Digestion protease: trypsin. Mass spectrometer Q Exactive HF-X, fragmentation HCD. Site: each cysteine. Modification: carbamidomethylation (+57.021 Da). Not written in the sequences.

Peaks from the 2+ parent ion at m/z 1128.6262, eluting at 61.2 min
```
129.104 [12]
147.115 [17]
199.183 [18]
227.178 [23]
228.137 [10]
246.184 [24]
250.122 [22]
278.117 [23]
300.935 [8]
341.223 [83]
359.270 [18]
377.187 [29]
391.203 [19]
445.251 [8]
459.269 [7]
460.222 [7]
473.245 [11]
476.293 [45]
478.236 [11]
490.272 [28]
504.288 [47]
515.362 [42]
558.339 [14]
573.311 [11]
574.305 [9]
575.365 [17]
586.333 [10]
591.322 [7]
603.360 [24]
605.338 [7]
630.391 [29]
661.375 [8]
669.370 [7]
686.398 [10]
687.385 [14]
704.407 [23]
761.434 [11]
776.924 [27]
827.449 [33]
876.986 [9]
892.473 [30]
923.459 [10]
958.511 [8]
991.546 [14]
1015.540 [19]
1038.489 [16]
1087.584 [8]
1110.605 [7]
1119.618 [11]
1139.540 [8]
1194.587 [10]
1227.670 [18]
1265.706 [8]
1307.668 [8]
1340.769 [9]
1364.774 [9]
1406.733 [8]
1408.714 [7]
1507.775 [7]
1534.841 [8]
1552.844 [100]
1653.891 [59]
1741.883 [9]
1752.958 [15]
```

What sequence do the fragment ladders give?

In neutral form, the 2+ precursor at m/z 1128.6262 has a mass of 2255.238 Da.

The y series goes from the C-terminus, and its starting value is water plus a proton (19.018):
y1 147.115: +128.097 = K
y2 246.184: +99.069 = V
y3 359.270: +113.086 = L/I
y(n) 515.362: +156.092 = a gap that could be R, or G + V
y(n) 630.391: +115.029 = tentatively D
y(n) 761.434: +131.043 = M
y(n) 892.473: +131.039 = M
y(n) 991.546: +99.073 = V
y(n) 1227.670: +236.124 = a gap that could be H + V
y(n) 1340.769: +113.099 = L/I
y(n) 1552.844: +212.075 = a gap that could be D + P
y(n) 1653.891: +101.047 = T
y(n) 1752.958: +99.067 = V
Last y -> MH+ (whole peptide): 503.29 = unidentified residues

Here is the b series, read from the N-terminus and starting from a proton (1.007):
b2 227.178: +226.171 = tentatively L/I + L/I
b3 341.223: +114.045 = N
b4 504.288: +163.065 = Y
b5 603.360: +99.072 = V
b6 704.407: +101.047 = T
b(n) 1265.706: +561.299 = unidentified residues
b(n) 1364.774: +99.068 = V
b(n) 1741.883: +377.109 = unidentified residues

The steps fix {226.171}NYVT{212.075}L{236.124}VMM{115.029}{156.092}LVK, where a mass stands for residues that they leave open. Read L as L or I.

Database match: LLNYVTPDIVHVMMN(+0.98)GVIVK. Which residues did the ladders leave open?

LL weighs 226.168, for the gap of 226.171.
PD weighs 212.080, for the gap of 212.075.
VH weighs 236.127, for the gap of 236.124.
N(+0.98) weighs 115.027, for the gap of 115.029.
GV weighs 156.090, for the gap of 156.092.
The whole peptide comes to 2255.206 Da, against 2255.238 measured.

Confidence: 99%
Matched peaks:
129.10,y1-H2O
147.12,y1
199.18,a2
227.18,b2
228.14,internal-LN
246.18,y2
250.12,internal-NY-CO
278.12,internal-NY
341.22,b3
359.27,y3
377.19,internal-NYV
391.20,internal-LNY
476.29,a4
478.24,internal-NYVT
490.27,internal-LNYV
504.29,b4
515.36,y5
575.37,a5
586.33,b5-NH3
603.36,b5
630.39,y6
661.38,internal-PDIVHV
686.40,b6-H2O
687.39,b6-NH3
704.41,b6
761.43,y7
776.92,y14++
827.45,y15++
876.99,y16++
892.47,y8
958.51,y17++
991.55,y9
1015.54,y18++
1119.62,prec-H2O++
1227.67,y11
1265.71,b11
1340.77,y12
1364.77,b12
1534.84,y14-H2O
1552.84,y14
1653.89,y15
1741.88,b15
1752.96,y16